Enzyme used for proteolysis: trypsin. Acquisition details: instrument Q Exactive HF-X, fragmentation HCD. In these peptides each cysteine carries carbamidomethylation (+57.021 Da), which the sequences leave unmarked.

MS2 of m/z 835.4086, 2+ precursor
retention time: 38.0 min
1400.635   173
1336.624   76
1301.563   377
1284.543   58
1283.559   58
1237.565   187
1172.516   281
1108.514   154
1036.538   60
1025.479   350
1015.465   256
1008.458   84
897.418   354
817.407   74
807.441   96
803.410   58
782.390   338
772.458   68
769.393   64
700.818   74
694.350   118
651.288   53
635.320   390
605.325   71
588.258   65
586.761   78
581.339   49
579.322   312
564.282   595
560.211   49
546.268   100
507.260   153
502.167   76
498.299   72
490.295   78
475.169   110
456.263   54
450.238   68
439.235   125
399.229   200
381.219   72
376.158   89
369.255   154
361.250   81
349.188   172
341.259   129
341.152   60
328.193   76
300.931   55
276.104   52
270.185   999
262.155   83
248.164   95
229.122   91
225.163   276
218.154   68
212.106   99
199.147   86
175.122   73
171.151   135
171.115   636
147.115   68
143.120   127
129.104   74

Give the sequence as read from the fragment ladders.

Neutral mass 1668.803 Da (precursor m/z 835.4086, 2+).

The y-ion series, read from the C-terminus, with a start of 19.018 (water plus a proton):
y1 175.122: +156.104 = R
y2 262.155: +87.033 = S
y3 349.188: +87.033 = S
y4 450.238: +101.050 = T
y5 507.260: +57.022 = G
y6 564.282: +57.022 = G
y7 635.320: +71.038 = A
y8 782.390: +147.070 = F
y9 897.418: +115.028 = D
y10 1025.479: +128.061 = Q
y11 1172.516: +147.037 = M(+15.99)
y12 1301.563: +129.047 = E
y13 1400.635: +99.072 = V
MH+ - last y ion: 269.17 = a gap (could be L/I + R, in either order)

b series (read from the N-terminus; start 1.007, a proton):
b2 171.115: +170.108 = a gap (could be A + V, or G + L/I, in either order)
b3 270.185: +99.070 = V
b4 369.255: +99.070 = V
b5 498.299: +129.044 = E

So far the sequence reads {170.108}VVEM[Oxidation]QDFAGGTSSR, with masses in place of the unread parts.

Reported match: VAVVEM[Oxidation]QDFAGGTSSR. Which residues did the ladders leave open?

170.108 = VA (calculated 170.106)
The whole peptide comes to 1668.778 Da, against 1668.803 measured.

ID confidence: very high
Peak annotations: 143.12 a2; 171.12 b2; 171.15 VV-CO internal; 175.12 y1; 199.15 VV internal; 229.12 VE internal; 262.16 y2; 270.19 b3; 276.10 M[Oxidation]Q internal; 328.19 VVE internal; 341.26 a4; 349.19 y3; 369.26 b4; 376.16 VEM[Oxidation] internal; 399.23 AVVE internal; 450.24 y4; 498.30 b5; 507.26 y5; 546.27 y6-H2O; 564.28 y6; 581.34 b6-CH4SO; 586.76 y11++; 635.32 y7; 651.29 y12++; 700.82 y13++; 782.39 y8; 803.41 precursor-CH4SO++; 897.42 y9; 1008.46 y10-NH3; 1025.48 y10; 1108.51 y11-CH4SO; 1172.52 y11; 1237.57 y12-CH4SO; 1283.56 y12-H2O; 1284.54 y12-NH3; 1301.56 y12; 1336.62 y13-CH4SO; 1400.64 y13